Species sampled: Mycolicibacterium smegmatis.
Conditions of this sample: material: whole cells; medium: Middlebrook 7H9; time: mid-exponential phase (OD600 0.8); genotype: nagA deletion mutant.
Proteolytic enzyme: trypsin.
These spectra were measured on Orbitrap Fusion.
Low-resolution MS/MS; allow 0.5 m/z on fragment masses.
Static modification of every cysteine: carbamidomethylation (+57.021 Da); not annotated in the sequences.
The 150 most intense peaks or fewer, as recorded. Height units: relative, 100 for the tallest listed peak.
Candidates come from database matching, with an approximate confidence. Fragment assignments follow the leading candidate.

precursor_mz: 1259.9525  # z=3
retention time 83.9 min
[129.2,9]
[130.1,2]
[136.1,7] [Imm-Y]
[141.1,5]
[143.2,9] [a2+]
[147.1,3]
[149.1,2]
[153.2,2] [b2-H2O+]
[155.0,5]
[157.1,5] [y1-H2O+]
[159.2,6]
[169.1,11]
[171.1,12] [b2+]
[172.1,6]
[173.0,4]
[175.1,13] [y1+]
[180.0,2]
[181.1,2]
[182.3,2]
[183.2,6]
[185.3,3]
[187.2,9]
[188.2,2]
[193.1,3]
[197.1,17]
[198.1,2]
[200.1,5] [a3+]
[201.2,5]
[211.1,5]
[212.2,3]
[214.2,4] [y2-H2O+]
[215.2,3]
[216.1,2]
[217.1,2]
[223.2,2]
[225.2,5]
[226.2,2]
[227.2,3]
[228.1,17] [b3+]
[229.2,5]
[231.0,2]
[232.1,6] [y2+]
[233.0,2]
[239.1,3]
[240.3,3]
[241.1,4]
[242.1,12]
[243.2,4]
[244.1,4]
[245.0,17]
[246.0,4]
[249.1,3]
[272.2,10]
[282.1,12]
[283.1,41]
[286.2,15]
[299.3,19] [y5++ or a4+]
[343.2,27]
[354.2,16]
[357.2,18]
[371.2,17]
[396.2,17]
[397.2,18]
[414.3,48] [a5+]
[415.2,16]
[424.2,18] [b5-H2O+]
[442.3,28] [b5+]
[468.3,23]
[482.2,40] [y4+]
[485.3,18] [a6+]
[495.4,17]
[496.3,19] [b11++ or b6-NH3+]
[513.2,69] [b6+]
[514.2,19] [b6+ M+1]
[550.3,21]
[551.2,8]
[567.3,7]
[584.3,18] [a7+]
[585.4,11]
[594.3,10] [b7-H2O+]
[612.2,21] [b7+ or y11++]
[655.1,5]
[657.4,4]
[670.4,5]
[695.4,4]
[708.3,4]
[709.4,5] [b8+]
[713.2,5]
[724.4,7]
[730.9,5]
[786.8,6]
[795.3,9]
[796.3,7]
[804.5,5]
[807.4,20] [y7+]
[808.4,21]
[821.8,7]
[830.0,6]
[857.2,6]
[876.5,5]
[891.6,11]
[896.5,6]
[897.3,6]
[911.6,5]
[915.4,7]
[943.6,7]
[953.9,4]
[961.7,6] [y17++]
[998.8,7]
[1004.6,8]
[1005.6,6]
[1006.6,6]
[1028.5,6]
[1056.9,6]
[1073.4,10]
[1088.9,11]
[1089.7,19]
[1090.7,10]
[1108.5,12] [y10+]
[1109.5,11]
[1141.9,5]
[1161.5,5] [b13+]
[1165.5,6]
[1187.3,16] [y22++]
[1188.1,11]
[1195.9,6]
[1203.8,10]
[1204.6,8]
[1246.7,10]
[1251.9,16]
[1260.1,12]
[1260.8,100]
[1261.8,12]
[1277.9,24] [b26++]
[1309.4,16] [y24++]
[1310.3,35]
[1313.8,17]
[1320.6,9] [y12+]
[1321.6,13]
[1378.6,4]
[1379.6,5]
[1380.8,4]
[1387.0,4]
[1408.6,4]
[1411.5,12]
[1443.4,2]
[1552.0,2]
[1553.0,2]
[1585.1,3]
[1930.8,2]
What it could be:
#1 AVGVDAVPGQPVAPM(ox)PVPASTYHLSPDATEPLDSYGR | 98%
PTMs: oxidation on M15 | Calculated monoisotopic mass: 3776.8356 Da | Precursor error: +0.0 ppm | Cleavages seen: 15 of 36 | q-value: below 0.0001 | Protein match: Cys/Met metabolism pyridoxal-phosphate-dependent enzyme (MSMEI_2334, I7FZX1) | Residues: 14-50 | Organism: Mycolicibacterium smegmatis | Precursor neutral mass: 3776.836 Da | Residues the ladder does not order: A1-V2, V4-D5, V7-P8, G9-A13, P14-M15, P16-S20, T21-S25, A28-E30, P31-D33, S34-Y35